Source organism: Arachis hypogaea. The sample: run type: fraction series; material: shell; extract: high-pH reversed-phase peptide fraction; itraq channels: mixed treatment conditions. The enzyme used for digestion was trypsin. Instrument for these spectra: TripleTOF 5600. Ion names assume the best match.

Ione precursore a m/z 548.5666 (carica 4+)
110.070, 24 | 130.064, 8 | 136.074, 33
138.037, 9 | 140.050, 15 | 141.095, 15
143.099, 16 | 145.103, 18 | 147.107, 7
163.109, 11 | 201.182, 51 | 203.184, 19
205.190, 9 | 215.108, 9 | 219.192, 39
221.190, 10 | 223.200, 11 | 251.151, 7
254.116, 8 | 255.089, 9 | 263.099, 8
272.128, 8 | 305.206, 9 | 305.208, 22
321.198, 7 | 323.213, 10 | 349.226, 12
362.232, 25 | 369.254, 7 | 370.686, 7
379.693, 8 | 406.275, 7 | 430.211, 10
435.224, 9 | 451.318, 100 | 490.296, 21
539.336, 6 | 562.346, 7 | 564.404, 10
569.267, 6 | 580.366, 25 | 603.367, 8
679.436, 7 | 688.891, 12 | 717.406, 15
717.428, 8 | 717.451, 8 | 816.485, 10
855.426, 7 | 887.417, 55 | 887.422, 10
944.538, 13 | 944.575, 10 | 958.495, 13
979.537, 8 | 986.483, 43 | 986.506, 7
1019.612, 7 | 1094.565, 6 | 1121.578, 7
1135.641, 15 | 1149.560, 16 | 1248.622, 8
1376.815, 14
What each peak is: 362.232 -> b1 | 451.318 -> y1 | 490.296 -> b2 | 603.367 -> b3 | 717.428 -> b4 | 816.485 -> b5 | 944.538 -> b6
First choice: [+304.2054]-GQINVQPSSLDSLPK[+304.2054] (very high)
Modified residues: an iTRAQ 8-plex tag on the N-terminus and an iTRAQ 8-plex tag on K15; Chemical formula: C82[13C]14H163N25[15N]2O30; Theoretical neutral mass: 2190.2470 Da; Mass error: -4.4 ppm; Bond coverage: 7 of 14; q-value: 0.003; Residues the ladder does not order: P7-P14